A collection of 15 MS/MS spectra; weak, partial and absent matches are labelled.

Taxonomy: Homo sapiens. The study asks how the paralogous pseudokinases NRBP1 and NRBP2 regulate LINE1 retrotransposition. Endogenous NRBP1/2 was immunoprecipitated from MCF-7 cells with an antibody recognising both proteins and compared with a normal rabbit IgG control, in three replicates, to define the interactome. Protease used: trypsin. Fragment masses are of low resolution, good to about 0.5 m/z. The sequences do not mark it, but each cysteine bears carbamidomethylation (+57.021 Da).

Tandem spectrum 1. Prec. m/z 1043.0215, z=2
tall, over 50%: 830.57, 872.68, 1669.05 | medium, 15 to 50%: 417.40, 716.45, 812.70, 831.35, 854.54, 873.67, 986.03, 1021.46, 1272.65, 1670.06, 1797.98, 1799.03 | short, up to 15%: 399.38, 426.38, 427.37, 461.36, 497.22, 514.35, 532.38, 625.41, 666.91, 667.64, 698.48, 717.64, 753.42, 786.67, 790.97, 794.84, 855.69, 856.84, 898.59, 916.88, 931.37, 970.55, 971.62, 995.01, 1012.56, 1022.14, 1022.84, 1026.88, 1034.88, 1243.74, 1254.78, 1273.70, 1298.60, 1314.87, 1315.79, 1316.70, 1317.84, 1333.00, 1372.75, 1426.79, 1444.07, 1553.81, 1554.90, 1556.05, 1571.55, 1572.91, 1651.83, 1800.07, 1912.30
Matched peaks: y3 +ELR at 417.40, y4 +D at 532.38, y7 +ALR at 872.68, y11 at 1333.00, y11²⁺ at 666.91, y14²⁺ +AQQ at 830.57, b4 at 426.38, b6 +AQ at 625.41, b7 +Q at 753.42, b14 at 1553.81, b15 +D at 1669.05, b16 +E at 1797.98, y3-H2O at 399.38, y4-H2O at 514.35, y7-H2O at 854.54, y8-NH3 at 970.55, y11-H2O at 1314.87, y11-NH3 at 1315.79, b15-NH3 at 1651.83, y7-H2O M+1 at 855.69, y7 M+1 at 873.67, y8-NH3 M+1 at 971.62, y11-NH3 M+1 at 1316.70, b14 M+1 at 1554.90, b15 M+1 at 1670.06, b16 M+1 at 1799.03
Proposed peptides: {"[+26.0157]-AQAEAQQPTFDALRDELR": 0.40, "none of these": 0.60}

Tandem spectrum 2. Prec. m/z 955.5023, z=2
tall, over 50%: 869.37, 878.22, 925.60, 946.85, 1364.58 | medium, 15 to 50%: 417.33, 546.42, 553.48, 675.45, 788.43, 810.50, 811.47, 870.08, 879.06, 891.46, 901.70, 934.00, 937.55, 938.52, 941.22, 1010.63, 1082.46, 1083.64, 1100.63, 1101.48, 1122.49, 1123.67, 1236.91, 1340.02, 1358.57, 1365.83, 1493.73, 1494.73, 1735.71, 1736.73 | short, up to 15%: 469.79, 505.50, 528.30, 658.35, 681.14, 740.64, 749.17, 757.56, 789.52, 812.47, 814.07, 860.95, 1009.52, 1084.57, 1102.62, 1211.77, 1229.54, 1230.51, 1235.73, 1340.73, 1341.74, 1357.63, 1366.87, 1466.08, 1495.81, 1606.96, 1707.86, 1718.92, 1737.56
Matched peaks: y3 +IER at 417.33, y4 +E at 546.42, y5 +E at 675.45, y6 +L at 788.43, y7 +L at 901.70, y9 +QA at 1100.63, y10 +E at 1229.54, y11 +Q at 1357.63, y12²⁺ +R at 757.56, y13²⁺ +L at 814.07, y14²⁺ +Q at 878.22, b4 at 553.48, b6 +QE at 810.50, b7 +Q at 938.52, b7²⁺ at 469.79, b8 +A at 1009.52, b8²⁺ at 505.50, b9 +L at 1122.49, b10 +L at 1235.73, b11 +E at 1364.58, b12 +E at 1493.73, b13 +I at 1606.96, y4-H2O at 528.30, y5-NH3 at 658.35, y9-NH3 at 1083.64, y10-H2O at 1211.77, y11-NH3 at 1340.73, b14-NH3 at 1718.92, parent-H2O²⁺ at 946.85, y6 M+1 at 789.52, b6 M+1 at 811.47, y9-NH3 M+1 at 1084.57, y9 M+1 at 1101.48, y10 M+1 at 1230.51, b12 M+1 at 1494.73
Proposed peptides: {"[+26.0157]-EQLRQEQALLEEIER": 0.85, "none of these": 0.15}
Precursor mass error: -0.2 ppm | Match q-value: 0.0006 | Order not fixed by the main ion series: E14-R15

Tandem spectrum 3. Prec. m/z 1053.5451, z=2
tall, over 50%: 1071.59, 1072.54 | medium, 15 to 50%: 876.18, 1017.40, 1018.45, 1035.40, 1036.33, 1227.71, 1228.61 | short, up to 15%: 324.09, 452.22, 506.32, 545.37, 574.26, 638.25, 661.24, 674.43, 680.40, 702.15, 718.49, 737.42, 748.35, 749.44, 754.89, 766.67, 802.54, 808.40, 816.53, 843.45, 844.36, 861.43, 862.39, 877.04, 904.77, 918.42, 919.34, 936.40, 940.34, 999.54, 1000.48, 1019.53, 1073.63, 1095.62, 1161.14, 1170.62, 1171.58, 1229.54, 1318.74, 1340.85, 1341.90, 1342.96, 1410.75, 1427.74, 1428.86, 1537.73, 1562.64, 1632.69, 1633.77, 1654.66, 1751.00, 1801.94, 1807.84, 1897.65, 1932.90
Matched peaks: y5 at 545.37, y6 +E at 674.43, y7 +Q at 802.54, y10 +PTA at 1071.59, y11 +V at 1170.62, y12 +G at 1227.71, y13 +L at 1340.85, y14 +S at 1427.74, y17²⁺ +PPE at 876.18, y18²⁺ +G at 904.77, y19²⁺ +A at 940.34, b10 at 936.40, b11 +V at 1035.40, b17 at 1632.69, y14-NH3 at 1410.75, b7-H2O at 661.24, b8-H2O at 748.35, b9-H2O at 861.43, b10-H2O at 918.42, b10-NH3 at 919.34, b11-H2O at 1017.40, b19-NH3 at 1801.94, b11 M+1 at 1036.33, y10 M+1 at 1072.54, y11 M+1 at 1171.58, y13 M+1 at 1341.90
Proposed peptides: {"[+42.0106]-GQAGPPESLGVPTAQEASVLR": 0.55, "none of these": 0.45}

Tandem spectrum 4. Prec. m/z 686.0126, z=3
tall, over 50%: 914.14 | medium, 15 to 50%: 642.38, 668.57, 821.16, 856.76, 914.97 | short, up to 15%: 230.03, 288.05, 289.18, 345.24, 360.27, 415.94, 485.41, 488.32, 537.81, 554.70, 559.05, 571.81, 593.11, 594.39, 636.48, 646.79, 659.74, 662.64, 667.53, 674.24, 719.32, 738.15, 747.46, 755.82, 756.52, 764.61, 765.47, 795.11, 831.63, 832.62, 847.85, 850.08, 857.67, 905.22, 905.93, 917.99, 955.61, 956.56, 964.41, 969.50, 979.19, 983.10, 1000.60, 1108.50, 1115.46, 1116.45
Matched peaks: y6 at 719.32, y10 at 1115.46, y11²⁺ +R at 636.48, y13²⁺ +QQ at 764.61, y14²⁺ +L at 821.16, y15²⁺ +A at 856.76, y16²⁺ +D at 914.14, b2 +TQ at 230.03, b14²⁺ at 795.11, b17²⁺ +TGM[+31.9898] at 955.61, y13-NH3²⁺ or y13-H2O²⁺ at 755.82, y16-H2O²⁺ or y16-NH3²⁺ at 905.22
Proposed peptides: {"TQDALQQRPSVLHNTGM[+31.9898]K": 0.85, "none of these": 0.15}
Formula: C84H142N28O30S | Precursor mass error: -0.4 ppm | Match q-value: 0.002 | Order not fixed by the main ion series: T1-Q2, P9-L12, H13-N14, T15-M17

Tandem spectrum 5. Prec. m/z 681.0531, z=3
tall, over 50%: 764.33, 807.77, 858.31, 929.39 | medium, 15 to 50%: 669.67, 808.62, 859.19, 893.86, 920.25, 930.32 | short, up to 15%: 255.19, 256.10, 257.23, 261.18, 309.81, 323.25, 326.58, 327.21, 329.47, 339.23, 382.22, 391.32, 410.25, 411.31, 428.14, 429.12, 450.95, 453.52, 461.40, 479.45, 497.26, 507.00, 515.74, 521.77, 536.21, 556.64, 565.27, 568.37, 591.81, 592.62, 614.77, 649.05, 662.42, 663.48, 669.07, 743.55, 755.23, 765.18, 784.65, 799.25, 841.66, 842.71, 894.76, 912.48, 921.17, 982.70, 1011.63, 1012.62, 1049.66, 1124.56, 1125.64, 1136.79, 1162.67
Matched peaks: y5 at 461.40, y8 +PLL at 784.65, y9 +G at 841.66, y10 +A at 912.48, y11 +V at 1011.63, y16²⁺ at 764.33, y17²⁺ +S at 807.77, y18²⁺ +T at 858.31, y19²⁺ +A at 893.86, y20²⁺ +A at 929.39, b3 +[+26.0157]-SAA at 256.10, b4 +A at 327.21, b5 +T at 428.14, b11²⁺ at 515.74, b12²⁺ +V at 565.27, b5-H2O at 410.25, b12-H2O²⁺ at 556.64, b5-H2O M+1 at 411.31, b5 M+1 at 429.12, y9 M+1 at 842.71
Proposed peptides: {"[+26.0157]-SAAATSPAPHLVAGPLLGTVGK": 0.90}
Precursor mass error: +0.3 ppm | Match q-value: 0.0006 | Order not fixed by the main ion series: S1-A2, P7-L11, P15-L17, G18-K22

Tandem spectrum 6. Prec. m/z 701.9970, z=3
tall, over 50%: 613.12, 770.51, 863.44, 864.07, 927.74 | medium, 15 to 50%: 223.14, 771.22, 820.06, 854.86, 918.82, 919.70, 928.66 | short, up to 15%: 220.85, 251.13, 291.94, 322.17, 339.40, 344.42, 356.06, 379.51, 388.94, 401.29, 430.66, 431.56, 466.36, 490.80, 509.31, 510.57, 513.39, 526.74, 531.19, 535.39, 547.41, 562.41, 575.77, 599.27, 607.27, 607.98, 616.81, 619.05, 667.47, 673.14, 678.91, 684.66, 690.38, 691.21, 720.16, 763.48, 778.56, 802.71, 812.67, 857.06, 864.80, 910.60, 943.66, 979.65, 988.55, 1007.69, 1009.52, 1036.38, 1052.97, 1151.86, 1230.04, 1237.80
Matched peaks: y6 at 684.66, y10²⁺ at 575.77, y12²⁺ +CQ at 720.16, y13²⁺ +T at 770.51, y14²⁺ +V at 820.06, y15²⁺ +S at 863.44, y16²⁺ +Q at 927.74, y16³⁺ at 619.05, y17³⁺ +Y at 673.14, b2 +SY at 251.13, b17²⁺ at 979.65, a2 at 223.14, y15-NH3²⁺ or y15-H2O²⁺ at 854.86, y16-H2O²⁺ or y16-NH3²⁺ at 918.82
Proposed peptides: {"SYQSVTCQVTHEGHTVE[+14.0157]K": 0.70, "SYQSVTCQVTHE[+14.0157]GHTVEK": 0.10, "none of these": 0.20}
Localization is not certain.

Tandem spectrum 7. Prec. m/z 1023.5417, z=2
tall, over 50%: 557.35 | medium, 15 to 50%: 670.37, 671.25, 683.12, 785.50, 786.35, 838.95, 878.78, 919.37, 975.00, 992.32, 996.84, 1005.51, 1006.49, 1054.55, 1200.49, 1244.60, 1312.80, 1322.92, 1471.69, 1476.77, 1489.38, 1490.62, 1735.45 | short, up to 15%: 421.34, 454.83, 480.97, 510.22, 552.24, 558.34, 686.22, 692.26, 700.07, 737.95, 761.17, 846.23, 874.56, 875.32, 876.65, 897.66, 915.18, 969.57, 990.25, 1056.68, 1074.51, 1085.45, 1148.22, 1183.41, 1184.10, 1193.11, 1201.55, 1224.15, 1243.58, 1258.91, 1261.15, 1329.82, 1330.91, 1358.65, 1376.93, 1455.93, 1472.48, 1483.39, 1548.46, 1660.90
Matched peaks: y5 at 557.35, y6 +L at 670.37, y7 +D at 785.50, y10 +GTL at 1056.68, y12 +GS at 1200.49, y14 +EF at 1476.77, y16 +LA at 1660.90, b7 at 846.23, y17-H2O²⁺ at 878.78, b4-H2O at 480.97, b5-H2O at 552.24, b12-H2O at 1243.58, b13-H2O at 1358.65, b14-H2O at 1471.69, a8 at 875.32, y5 M+1 at 558.34, y7 M+1 at 786.35, y12 M+1 at 1201.55
Proposed peptides: {"E[+14.0157]ELLAEFGSGTLDLPALTR": 0.20, "EE[+14.0157]LLAEFGSGTLDLPALTR": 0.20, "none of these": 0.60}
Localization is not certain.

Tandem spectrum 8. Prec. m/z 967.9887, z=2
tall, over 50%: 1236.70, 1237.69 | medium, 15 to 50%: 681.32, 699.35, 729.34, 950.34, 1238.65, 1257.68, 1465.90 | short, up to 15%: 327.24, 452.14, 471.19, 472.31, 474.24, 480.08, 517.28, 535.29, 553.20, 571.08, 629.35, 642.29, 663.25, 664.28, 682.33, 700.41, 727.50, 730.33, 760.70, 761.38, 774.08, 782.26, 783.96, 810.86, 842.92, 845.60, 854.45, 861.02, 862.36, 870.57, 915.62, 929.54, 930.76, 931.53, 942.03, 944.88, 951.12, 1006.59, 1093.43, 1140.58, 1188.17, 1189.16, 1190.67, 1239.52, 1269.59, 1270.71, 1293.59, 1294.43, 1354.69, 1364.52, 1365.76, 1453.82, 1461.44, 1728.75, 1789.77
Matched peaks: y4 at 474.24, y6 +PA at 642.29, y7 +S at 729.34, y9 +SL at 929.54, y12 +PPL at 1236.70, y14 +TQ at 1465.90, y15²⁺ +P at 782.26, y17²⁺ +SG at 854.45, b7 at 699.35, b10 +PPL at 1006.59, b11 +S at 1093.43, b13 +LS at 1293.59, b5-H2O at 452.14, b6-H2O at 553.20, b7-H2O at 681.32, b7 M+1 at 700.41, y7 M+1 at 730.33
Proposed peptides: {"[+42.0106]-ADSGPTQPPLSLSPAPETK": 0.85, "none of these": 0.15}
Formula: C84H135N21O31 | Precursor mass error: -0.2 ppm | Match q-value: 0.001 | Order not fixed by the main ion series: A1-D2, S3-G4, T6-Q7, P8-L10, P14-A15, P16-K19

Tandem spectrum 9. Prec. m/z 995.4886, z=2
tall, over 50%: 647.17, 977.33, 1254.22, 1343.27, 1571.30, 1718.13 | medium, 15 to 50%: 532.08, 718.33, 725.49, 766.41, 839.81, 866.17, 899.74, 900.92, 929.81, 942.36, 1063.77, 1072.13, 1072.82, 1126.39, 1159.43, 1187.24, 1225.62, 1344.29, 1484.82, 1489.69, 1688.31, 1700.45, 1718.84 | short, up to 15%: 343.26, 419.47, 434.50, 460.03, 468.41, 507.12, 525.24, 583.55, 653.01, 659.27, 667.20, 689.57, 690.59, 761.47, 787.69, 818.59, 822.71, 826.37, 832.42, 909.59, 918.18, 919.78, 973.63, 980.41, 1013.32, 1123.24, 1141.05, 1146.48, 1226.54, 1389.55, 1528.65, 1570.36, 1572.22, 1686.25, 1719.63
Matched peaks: y4 at 532.08, y5 +D at 647.17, y6 +A at 718.33, y10 at 1146.48, y13 +ITE at 1489.69, b10 at 1159.43, b15 at 1718.84, b7-H2O at 826.37, y8 or y16²⁺ at 918.18
Proposed peptides: {"[+42.0106]-IEESITEDLSLADLM[+15.9949]PR": 0.85, "none of these": 0.15}
Formula: C84H140N20O33S | Precursor mass error: +0.7 ppm | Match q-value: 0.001 | Order not fixed by the main ion series: I1-S4, I5-E7, D8-S10, L14-M15, P16-R17

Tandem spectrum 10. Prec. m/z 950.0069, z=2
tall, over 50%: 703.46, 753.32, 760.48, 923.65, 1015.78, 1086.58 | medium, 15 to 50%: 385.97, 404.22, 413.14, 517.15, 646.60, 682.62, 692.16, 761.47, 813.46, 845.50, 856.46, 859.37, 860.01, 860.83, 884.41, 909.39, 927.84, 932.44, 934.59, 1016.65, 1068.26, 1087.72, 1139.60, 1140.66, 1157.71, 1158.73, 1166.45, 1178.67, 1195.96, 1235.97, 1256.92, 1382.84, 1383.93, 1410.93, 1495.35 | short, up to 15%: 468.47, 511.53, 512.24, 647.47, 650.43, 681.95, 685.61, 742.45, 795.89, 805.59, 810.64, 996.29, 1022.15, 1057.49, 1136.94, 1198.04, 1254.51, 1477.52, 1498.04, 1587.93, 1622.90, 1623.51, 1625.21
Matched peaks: y3 +QEK at 404.22, y4 +I at 517.15, y6 +GE at 703.46, y7 +G at 760.48, y8 +V at 859.37, y10 +GV at 1015.78, y11 +A at 1086.58, y12 +A at 1157.71, y13 +V at 1256.92, b7 at 742.45, b8 +A at 813.46, b9 +A at 884.41, b12 +GVV at 1139.60, b15 +GGE at 1382.84, b13-H2O at 1178.67, y7 M+1 at 761.47, y10 M+1 at 1016.65, y11 M+1 at 1087.72, y12 M+1 at 1158.73
Proposed peptides: {"LSVE[+14.0157]EAVAAGVVGGEIQEK": 0.45, "LSVEE[+14.0157]AVAAGVVGGEIQEK": 0.45, "none of these": 0.10}
Localization is not certain.

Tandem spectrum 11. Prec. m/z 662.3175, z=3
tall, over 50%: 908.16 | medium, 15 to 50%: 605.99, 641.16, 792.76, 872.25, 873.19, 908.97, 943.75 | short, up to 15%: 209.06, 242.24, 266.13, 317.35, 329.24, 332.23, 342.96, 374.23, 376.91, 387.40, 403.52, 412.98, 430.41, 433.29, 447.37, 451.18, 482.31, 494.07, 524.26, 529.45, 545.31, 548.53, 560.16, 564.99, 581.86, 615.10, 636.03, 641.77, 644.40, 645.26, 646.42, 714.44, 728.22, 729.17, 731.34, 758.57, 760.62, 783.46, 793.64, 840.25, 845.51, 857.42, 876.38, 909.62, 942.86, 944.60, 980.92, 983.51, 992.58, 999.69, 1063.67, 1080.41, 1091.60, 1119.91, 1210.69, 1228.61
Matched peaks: y7 at 857.42, y9 +SM[+15.9949] at 1091.60, y10 +H at 1228.61, y10²⁺ at 615.10, y12²⁺ +LL at 728.22, y13²⁺ +E at 792.76, y14²⁺ +C at 872.25, y15²⁺ +A at 908.16, y16²⁺ +A at 943.75, b3 +VAA at 242.24, b6 +CEL at 644.40, b10²⁺ at 564.99, y13-H2O²⁺ at 783.46, b8-H2O at 876.38, b9-H2O²⁺ at 482.31, a4 at 374.23, y15³⁺ or y10-H2O²⁺ at 605.99
Proposed peptides: {"VAACELLHSM[+15.9949]VM[+31.9898]FMLGK": 0.80, "VAACELLHSMVM[+31.9898]FM[+15.9949]LGK": 0.10}
Localization is not certain.

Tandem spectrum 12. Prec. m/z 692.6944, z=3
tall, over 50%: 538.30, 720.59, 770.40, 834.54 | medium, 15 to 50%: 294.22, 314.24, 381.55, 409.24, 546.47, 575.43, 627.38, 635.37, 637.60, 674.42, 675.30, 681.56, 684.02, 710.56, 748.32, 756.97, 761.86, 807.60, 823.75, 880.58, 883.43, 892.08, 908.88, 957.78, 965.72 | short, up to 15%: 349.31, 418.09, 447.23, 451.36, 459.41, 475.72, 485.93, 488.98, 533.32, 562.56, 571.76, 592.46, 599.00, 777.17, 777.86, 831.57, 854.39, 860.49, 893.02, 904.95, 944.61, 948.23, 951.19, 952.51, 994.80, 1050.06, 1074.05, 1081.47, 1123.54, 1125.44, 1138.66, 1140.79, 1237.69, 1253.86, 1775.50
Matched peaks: y2 +FK at 294.22, y3 +D at 409.24, y4 +E at 538.30, y5 +V at 637.60, y7 +GL at 807.60, y10²⁺ +NM[+15.9949]Q at 599.00, y11 +G at 1253.86, y11²⁺ at 627.38, y12²⁺ +L at 684.02, y13²⁺ +E at 748.32, y16²⁺ +LEA at 904.95, b3 +[+26.0157]-LKL at 381.55, b6 +EAE at 710.56, b7 +L at 823.75, b8 +G at 880.58, b9 +N at 994.80, b10²⁺ +M[+15.9949] at 571.76, b11²⁺ +Q at 635.37, b13²⁺ +GL at 720.59, b14²⁺ +V at 770.40, b15²⁺ +E at 834.54, b16²⁺ +D at 892.08, b17²⁺ +F at 965.72, b9-H2O²⁺ at 488.98, b10-H2O²⁺ at 562.56
Proposed peptides: {"[+26.0157]-LKLEAELGNM[+15.9949]QGLVEDFK": 0.85, "none of these": 0.15}
Precursor mass error: +0.2 ppm | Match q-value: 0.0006 | Order not fixed by the main ion series: L1-K2, E4-A5, G12-L13

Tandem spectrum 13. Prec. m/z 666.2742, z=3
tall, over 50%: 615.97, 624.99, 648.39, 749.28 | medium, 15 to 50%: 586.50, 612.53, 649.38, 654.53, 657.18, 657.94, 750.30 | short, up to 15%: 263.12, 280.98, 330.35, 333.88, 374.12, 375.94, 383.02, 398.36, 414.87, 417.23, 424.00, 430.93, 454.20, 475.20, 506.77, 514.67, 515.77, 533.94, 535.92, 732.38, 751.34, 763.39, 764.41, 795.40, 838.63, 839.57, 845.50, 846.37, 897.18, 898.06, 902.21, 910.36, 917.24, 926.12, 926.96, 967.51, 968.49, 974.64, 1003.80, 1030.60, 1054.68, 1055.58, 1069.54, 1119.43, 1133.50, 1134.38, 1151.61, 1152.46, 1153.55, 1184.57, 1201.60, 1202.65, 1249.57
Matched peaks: y6 at 648.39, y7 +F at 795.40, y7²⁺ at 398.36, y8 +D at 910.36, y9 +G at 967.51, y11 +PS at 1151.61, y12²⁺ +P at 624.99, b6 at 749.28, b7 +P at 846.37, b9²⁺ +PS at 515.77, b11 +GD at 1202.65, y12-H2O²⁺ at 615.97, y6 M+1 at 649.38, b6 M+1 at 750.30, y9 M+1 at 968.49, y11 M+1 at 1152.46
Proposed peptides: {"KNDM[+15.9949]DEPPSGDFGGDEE[+14.0157]K": 0.40, "KNDM[+15.9949]DEPPSGDFGGDE[+14.0157]EK": 0.40, "KNDM[+15.9949]DEPPSGDFGGD[+14.0157]EEK": 0.10}
Localization is not certain.

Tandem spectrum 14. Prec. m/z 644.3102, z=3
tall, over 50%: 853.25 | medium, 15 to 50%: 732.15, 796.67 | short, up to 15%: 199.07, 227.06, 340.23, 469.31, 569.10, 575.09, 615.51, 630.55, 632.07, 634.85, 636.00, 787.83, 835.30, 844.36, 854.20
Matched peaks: y13²⁺ at 732.15, y14²⁺ +E at 796.67, y15²⁺ +L at 853.25, y15³⁺ at 569.10, b2 +[+26.0157]-SL at 227.06, b3 +L at 340.23, b4 +E at 469.31, a2 at 199.07, y14-NH3²⁺ or y14-H2O²⁺ at 787.83
Proposed peptides: {"[+26.0157]-SLLEGQEDHYNNLSASK": 0.35, "none of these": 0.65}

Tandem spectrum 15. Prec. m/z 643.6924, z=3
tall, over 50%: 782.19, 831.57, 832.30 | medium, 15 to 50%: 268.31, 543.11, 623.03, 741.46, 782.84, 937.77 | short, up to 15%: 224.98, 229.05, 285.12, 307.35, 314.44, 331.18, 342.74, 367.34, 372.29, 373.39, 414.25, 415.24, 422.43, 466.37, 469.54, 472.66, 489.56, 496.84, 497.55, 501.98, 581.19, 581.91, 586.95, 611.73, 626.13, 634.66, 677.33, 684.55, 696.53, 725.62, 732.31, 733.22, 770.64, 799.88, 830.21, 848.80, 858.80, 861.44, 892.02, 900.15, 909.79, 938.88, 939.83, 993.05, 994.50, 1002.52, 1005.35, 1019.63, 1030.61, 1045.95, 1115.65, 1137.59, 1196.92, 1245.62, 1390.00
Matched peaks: y6 at 684.55, y6²⁺ at 342.74, y7 +G at 741.46, y9 +PV at 937.77, y9²⁺ at 469.54, y10²⁺ +M[+15.9949] at 543.11, y11²⁺ +H at 611.73, y13²⁺ +LE at 732.31, y14²⁺ +V at 782.19, y15²⁺ +V at 831.57, b2 +[+26.0157]-LQ at 268.31, b3 +V at 367.34, b4 +V at 466.37, b8²⁺ at 496.84, b11 +PVG at 1245.62, y9 M+1 at 938.88
Proposed peptides: {"[+26.0157]-LQVVLEHM[+15.9949]PVGPDAILR": 0.75, "none of these": 0.25}